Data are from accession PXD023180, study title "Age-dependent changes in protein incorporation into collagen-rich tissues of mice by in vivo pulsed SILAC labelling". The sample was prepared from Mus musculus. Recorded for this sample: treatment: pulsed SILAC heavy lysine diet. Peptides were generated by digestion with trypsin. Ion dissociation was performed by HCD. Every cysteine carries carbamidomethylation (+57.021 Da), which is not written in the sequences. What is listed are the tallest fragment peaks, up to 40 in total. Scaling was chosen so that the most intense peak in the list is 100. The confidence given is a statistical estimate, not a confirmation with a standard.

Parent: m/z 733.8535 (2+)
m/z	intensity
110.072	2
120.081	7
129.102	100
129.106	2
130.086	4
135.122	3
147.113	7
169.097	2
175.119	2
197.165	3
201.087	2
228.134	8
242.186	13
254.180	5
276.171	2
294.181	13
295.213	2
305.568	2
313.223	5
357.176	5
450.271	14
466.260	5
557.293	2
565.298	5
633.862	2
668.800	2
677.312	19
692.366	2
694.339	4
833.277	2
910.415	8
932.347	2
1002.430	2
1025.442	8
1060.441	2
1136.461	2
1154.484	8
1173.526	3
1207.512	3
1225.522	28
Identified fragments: 147.113 (y1 +K), 294.181 (y2 +F), 450.271 (y4 +GV), 565.298 (y5 +N(+0.98)), 694.339 (y6 +E), 910.415 (y8 +SE), 1025.442 (y9 +D), 1154.484 (y10 +E), 1225.522 (y11 +A), 677.312 (y12^2+ +K), 242.186 (b2 +IK), 313.223 (b3 +A), 557.293 (b5 +ED), 1173.526 (b11), 129.102 (y1-H2O), 130.086 (y1-NH3), 276.171 (y2-H2O), 1207.512 (y11-H2O), 668.800 (y12-NH3^2+), 295.213 (b3-H2O), 201.087 (internal AE), 120.081 (F immonium)
Match: IKAEDSEEN(+0.98)GVFK (confidence 99%)
Bond coverage: 10 of 12
From protein: Integrin-binding sialoprotein (Ibsp, Q61711)
Protein positions: 26-38
Species: Mus musculus
Observed mass: 1465.692 Da